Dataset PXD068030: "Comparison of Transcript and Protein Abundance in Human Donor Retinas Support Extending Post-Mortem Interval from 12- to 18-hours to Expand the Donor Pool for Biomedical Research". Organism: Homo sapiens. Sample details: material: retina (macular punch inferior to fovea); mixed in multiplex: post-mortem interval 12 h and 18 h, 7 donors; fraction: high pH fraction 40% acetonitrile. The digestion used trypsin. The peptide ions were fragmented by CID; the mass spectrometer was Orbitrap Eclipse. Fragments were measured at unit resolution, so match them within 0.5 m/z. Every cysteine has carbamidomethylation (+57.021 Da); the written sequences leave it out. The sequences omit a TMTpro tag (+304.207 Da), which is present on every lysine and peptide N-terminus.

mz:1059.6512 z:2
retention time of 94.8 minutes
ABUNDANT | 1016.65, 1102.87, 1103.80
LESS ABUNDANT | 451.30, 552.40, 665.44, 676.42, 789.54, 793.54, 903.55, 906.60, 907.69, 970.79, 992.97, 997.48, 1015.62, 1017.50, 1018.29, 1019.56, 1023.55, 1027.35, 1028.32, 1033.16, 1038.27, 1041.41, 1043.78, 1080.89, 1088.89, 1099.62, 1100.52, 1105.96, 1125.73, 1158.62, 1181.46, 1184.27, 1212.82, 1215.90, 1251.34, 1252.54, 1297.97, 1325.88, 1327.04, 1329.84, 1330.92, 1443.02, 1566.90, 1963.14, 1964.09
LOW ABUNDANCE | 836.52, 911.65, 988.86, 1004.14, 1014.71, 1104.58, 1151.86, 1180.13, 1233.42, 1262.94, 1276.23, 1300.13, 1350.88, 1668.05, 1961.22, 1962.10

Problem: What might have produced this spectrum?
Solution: GQWINLPVLQLTK - near certain

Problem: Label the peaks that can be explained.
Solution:
- 451.30: y1
- 552.40: y2
- 793.54: y4
- 906.60: y5
- 1102.87: y7
- 1215.90: y8
- 1329.84: y9
- 1443.02: y10
- 676.42: b3
- 789.54: b4
- 903.55: b5
- 1016.65: b6
- 1212.82: b8
- 1325.88: b9
- 1566.90: b11
- 1668.05: b12
- 665.44: y3 or y9++
- 907.69: y5 isotope
- 1017.50: b6 isotope
- 1103.80: y7 isotope
- 1327.04: b9 isotope
- 1330.92: y9 isotope

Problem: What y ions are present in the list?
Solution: y1, y2, y4, y5, y7, y8, y9 and y10.